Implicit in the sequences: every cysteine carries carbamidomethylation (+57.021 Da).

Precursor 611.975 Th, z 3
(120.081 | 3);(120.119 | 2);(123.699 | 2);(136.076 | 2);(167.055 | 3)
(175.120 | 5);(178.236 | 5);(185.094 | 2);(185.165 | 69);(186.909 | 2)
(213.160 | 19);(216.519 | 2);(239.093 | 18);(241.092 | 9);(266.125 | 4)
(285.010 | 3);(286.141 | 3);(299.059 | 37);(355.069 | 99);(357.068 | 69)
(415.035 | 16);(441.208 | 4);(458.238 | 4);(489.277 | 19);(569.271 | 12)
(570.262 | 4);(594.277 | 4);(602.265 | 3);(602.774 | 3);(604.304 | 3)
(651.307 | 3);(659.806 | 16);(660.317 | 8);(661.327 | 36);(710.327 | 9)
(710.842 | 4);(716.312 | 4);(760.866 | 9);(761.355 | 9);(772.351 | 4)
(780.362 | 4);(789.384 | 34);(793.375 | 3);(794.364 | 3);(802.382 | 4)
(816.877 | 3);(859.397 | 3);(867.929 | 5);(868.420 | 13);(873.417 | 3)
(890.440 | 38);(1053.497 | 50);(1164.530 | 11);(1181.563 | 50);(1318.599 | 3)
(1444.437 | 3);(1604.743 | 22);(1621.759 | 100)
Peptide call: VLTTTHQYTQGDNSLR
Reliability: confident
PTMs: none; Elemental formula: C77H124N24O28; Cleavages seen: 13 of 15; Precursor neutral mass: 1832.903 Da
Matched peaks:
Y immonium	136.076
y1+	175.120
a2+	185.165
b2+	213.160
int(HQ)	266.125
int(TTTH)	441.208
y4+	489.277
y5+	604.304
y11-NH3++	651.307
y11++	659.806
y6+	661.327
y12++	710.327
y13++	760.866
y7-NH3+	772.351
y7+	789.384
y14-H2O++	802.382
y15-NH3++	859.397
y15++	867.929
y8-NH3+	873.417
y8+	890.440
y9+	1053.497
y10-NH3+	1164.530
y10+	1181.563
y11+	1318.599
y14-NH3+	1604.743
y14+	1621.759

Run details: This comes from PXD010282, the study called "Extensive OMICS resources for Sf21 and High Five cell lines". Species in the dataset: Spodoptera frugiperda and Trichoplusia ni. The sample: strain: High Five; material: cells; extract: tryptic peptides, high pH reversed-phase prefractionated; method: MaxQuant Andromeda peak list, HCD FTMS. Proteolysis: trypsin. Fragment peaks have been charge-reduced to 1+ wherever their charge could be determined.